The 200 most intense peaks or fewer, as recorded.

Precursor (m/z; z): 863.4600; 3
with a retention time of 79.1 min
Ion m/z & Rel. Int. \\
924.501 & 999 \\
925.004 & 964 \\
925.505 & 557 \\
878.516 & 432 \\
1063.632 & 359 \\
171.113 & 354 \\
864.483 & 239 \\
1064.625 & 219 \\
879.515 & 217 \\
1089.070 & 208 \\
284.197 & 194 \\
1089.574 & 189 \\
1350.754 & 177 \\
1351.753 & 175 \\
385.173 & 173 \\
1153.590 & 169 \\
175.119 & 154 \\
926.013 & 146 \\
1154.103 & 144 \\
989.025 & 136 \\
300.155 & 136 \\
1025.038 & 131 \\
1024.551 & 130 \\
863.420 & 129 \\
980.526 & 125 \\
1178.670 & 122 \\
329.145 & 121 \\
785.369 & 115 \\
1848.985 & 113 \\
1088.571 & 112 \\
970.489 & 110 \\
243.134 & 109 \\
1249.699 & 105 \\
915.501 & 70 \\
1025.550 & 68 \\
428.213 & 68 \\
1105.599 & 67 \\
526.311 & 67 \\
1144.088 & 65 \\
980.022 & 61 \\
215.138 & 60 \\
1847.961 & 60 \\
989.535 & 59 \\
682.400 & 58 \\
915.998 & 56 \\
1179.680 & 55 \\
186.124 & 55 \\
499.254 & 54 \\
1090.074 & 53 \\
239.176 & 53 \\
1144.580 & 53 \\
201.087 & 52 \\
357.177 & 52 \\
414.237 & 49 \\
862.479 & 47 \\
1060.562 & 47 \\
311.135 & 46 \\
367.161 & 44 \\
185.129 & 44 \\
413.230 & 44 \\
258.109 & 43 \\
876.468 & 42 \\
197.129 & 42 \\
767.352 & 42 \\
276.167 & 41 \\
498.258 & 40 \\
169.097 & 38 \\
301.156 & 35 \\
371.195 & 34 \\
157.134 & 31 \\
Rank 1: VAIEGAAEPGTEITADGKPVGVLHTR (99%)
Chemical formula: C112H186N32O38 | Mass error: -0.9 ppm | Matched intensity: 78% | Backbone bonds with an ion: 15 of 25 | Precursor neutral mass: 2587.358 Da
Interpreted peaks: 924.501 = y(18)^2+; 925.004 = y(18)^2+ iso1; 925.505 = y(18)^2+ iso2; 878.516 = y(8); 1063.632 = y(10); 171.113 = b(2); 879.515 = y(8) iso1; 1089.070 = b(23)^2+ iso1; 284.197 = b(3); 1089.574 = b(23)^2+ iso2; 1350.754 = y(13); 1351.753 = y(13) iso1; 385.173 = internal-EPGT; 175.119 = y(1); 926.013 = y(18)^2+ iso3; 989.025 = y(19)^2+; 300.155 = internal-IEG; 1024.551 = y(20)^2+; 980.526 = y(19)-NH3^2+; 1178.670 = y(11); 329.145 = internal-EGAA; 1088.571 = b(23)^2+; 243.134 = internal-IE; 1249.699 = y(12); 915.501 = y(18)-H2O^2+; 526.311 = y(4); 1144.088 = y(23)-H2O^2+; 980.022 = y(19)-H2O^2+; 215.138 = internal-IT; 989.535 = y(19)^2+ iso1; 682.400 = y(6); 915.998 = y(18)-H2O^2+ iso1; 1179.680 = y(11) iso1; 186.124 = internal-GK; 1090.074 = b(23)^2+ iso3; 1144.580 = y(23)-H2O^2+ iso1; 201.087 = internal-AE; 185.129 = internal-AI; 413.230 = y(3); 258.109 = internal-EGA; 197.129 = internal-PV; 276.167 = y(2); 498.258 = internal-PGTEI; 301.156 = internal-IEG iso1; 371.195 = internal-AIEG; 157.134 = internal-AI-CO

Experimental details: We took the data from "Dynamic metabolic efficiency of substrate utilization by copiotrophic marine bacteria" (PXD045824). Species in the dataset: Alteromonas macleodii and Ruegeria pomeroyi DSS-3. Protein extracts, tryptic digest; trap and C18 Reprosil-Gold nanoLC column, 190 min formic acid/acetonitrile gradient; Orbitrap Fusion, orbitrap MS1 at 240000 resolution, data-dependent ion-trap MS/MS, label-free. The proteins underwent trypsin digestion. MS instrument: Orbitrap Fusion.